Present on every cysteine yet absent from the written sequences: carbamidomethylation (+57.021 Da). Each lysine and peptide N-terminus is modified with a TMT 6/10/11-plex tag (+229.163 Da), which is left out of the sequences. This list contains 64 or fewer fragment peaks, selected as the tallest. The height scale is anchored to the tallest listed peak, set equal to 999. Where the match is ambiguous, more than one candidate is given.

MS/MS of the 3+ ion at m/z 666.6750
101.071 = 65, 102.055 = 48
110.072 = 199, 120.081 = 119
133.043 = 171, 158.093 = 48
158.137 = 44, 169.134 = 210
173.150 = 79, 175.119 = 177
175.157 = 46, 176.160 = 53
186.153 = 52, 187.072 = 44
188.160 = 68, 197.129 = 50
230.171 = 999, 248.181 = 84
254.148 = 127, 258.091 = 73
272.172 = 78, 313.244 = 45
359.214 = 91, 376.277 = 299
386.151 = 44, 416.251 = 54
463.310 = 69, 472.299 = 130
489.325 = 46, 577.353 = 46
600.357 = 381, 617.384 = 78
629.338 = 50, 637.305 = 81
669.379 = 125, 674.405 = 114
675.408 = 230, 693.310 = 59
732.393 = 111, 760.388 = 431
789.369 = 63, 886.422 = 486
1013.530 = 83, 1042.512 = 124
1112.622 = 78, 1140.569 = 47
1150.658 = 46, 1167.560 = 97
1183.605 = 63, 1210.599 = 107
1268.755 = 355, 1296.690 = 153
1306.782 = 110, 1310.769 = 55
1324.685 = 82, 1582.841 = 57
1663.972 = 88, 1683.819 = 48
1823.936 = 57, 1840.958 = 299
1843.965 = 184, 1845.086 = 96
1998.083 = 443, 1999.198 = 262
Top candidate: ELQCPVGVPCQQTPR
Conf.: 0.99
Monoisotopic mass: 1997.0026 Da | Precursor mass error: +0.3 ppm | Cleavages seen: 11 of 14 | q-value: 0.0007 | Residues whose order the peaks leave open: P5-V6, Q11-T13
Fragment annotation:
101.071 = 65 Imm-Q, 102.055 = 48 Imm-E
110.072 = 199 n/a, 120.081 = 119 n/a
133.043 = 171 Imm-C(cam), 158.093 = 48 y1-NH3
158.137 = 44 n/a, 169.134 = 210 n/a
173.150 = 79 n/a, 175.119 = 177 y1
175.157 = 46 n/a, 176.160 = 53 n/a
186.153 = 52 n/a, 187.072 = 44 n/a
188.160 = 68 n/a, 197.129 = 50 n/a
230.171 = 999 intact tag, 248.181 = 84 n/a
254.148 = 127 n/a, 258.091 = 73 n/a
272.172 = 78 y2, 313.244 = 45 n/a
359.214 = 91 b1, 376.277 = 299 n/a
386.151 = 44 int QCP, 416.251 = 54 n/a
463.310 = 69 n/a, 472.299 = 130 b2
489.325 = 46 n/a, 577.353 = 46 n/a
600.357 = 381 b3, 617.384 = 78 n/a
629.338 = 50 y5, 637.305 = 81 n/a
669.379 = 125 n/a, 674.405 = 114 n/a
675.408 = 230 n/a, 693.310 = 59 n/a
732.393 = 111 a4, 760.388 = 431 b4
789.369 = 63 y6, 886.422 = 486 y7
1013.530 = 83 b7, 1042.512 = 124 y9
1112.622 = 78 n/a, 1140.569 = 47 n/a
1150.658 = 46 n/a, 1167.560 = 97 n/a
1183.605 = 63 n/a, 1210.599 = 107 n/a
1268.755 = 355 n/a, 1296.690 = 153 n/a
1306.782 = 110 n/a, 1310.769 = 55 n/a
1324.685 = 82 n/a, 1582.841 = 57 n/a
1663.972 = 88 n/a, 1683.819 = 48 n/a
1823.936 = 57 n/a, 1840.958 = 299 n/a
1843.965 = 184 n/a, 1845.086 = 96 n/a
1998.083 = 443 n/a, 1999.198 = 262 n/a

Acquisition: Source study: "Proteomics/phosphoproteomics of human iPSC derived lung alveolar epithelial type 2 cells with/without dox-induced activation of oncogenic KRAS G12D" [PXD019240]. The specimen is from Homo sapiens. Recorded for this sample: strain: iPSC line with NKX2-1 GFP and SFTPC tdTomato reporters; material: iPSC-derived alveolar epithelial type 2 cells; genotype: doxycycline-inducible KRAS G12D in AAVS1; extract: whole proteome; tmt mix: doxycycline vs vehicle. The protease used was trypsin. Recorded on Q Exactive HF-X. These are deconvoluted peaks, so an ion of higher charge, the precursor included, can appear at its 1+ m/z.